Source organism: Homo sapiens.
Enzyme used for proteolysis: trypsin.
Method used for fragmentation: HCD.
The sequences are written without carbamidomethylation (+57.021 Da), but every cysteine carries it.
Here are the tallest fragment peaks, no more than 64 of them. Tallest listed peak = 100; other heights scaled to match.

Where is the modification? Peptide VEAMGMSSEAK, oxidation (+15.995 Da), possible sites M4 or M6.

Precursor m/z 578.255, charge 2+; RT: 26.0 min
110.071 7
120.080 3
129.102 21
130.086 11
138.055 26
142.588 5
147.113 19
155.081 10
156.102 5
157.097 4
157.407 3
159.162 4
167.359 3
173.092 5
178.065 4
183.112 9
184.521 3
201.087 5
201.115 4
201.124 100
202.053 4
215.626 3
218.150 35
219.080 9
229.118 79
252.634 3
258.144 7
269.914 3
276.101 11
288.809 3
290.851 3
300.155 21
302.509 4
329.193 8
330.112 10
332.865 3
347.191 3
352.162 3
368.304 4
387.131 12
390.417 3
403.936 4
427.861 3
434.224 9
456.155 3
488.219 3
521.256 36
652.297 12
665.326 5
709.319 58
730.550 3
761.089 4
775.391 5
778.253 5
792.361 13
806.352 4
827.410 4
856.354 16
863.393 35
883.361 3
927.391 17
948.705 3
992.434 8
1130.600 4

The modification is assigned to M4: VEAM(ox)GMSSEAK. The ions y6 at 652.297 and y7 at 709.319 fit M4 and not M6.

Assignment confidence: high, 99%
Labelled peaks: 201.124: a2, 229.118: b2, 709.319: y7, 521.256: y5, 863.393: y9-CH4SO, 218.150: y2, 300.155: b3, 129.102: y1-H2O, 147.113: y1, 927.391: y9, 856.354: y8, 792.361: y8-CH4SO, 652.297: y6, 130.086: y1-NH3, 276.101: internal AM(ox)G, 434.224: y4, 219.080: internal AM(ox), 992.434: y10-CH4SO, 173.092: internal EA-CO, 201.087: internal EA, 347.191: y3